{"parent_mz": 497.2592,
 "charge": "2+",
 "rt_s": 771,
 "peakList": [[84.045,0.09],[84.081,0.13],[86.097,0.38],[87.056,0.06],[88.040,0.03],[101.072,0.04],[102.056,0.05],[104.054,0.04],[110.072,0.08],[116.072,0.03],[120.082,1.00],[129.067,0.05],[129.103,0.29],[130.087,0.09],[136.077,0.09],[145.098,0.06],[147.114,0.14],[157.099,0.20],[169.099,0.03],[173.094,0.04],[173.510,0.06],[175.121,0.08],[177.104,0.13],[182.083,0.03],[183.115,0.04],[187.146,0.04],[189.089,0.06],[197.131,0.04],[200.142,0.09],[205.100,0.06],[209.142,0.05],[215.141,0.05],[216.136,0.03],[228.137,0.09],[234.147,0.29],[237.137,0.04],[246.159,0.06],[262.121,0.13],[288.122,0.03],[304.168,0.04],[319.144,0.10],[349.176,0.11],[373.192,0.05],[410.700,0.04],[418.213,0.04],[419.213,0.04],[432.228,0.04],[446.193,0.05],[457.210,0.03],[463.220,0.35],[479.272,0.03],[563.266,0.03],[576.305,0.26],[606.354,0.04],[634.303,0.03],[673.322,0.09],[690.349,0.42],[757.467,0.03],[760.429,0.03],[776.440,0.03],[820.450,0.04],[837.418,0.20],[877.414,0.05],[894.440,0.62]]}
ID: VGFNINDSK
Estimated confidence: 0.99
Calculated monoisotopic mass: 992.4927 Da
Mass error: +11.2 ppm
Explained intensity: 79%
Bonds covered: 8 of 8
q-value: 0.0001
Species: Saccharomyces cerevisiae
Observed mass: 992.504 Da
Order not fixed by the main ion series: none
Ions assigned:
m/z 147.114: y1 +K
m/z 234.147: y2 +S
m/z 349.176: y3 +D
m/z 463.220: y4 +N
m/z 576.305: y5 +I
m/z 690.349: y6 +N
m/z 837.418: y7 +F
m/z 419.213: y7^2
m/z 894.440: y8 +G
m/z 157.099: b2 +VG
m/z 304.168: b3 +F
m/z 418.213: b4 +N
m/z 130.087: y1-NH3
m/z 216.136: y2-H2O
m/z 446.193: y4-NH3
m/z 673.322: y6-NH3
m/z 410.700: y7-NH3^2
m/z 877.414: y8-NH3
m/z 129.103: a2
m/z 177.104: int(GF-CO)
m/z 200.142: int(NI-CO)
m/z 205.100: int(GF)
m/z 228.137: int(NI)
m/z 262.121: int(FN)
m/z 319.144: int(GFN)
m/z 432.228: int(GFNI)
m/z 457.210: int(NIND)
m/z 84.081: Imm-K-NH3
m/z 86.097: Imm-L/I
m/z 87.056: Imm-N
m/z 88.040: Imm-D
m/z 120.082: Imm-F

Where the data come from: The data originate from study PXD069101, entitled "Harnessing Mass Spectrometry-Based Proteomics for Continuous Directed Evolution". The sample was sourced from Saccharomyces cerevisiae. Sample conditions: method: nano C18 LC, Orbitrap Fusion DDA, label-free. The protease used was trypsin. Peptide fragmentation: HCD.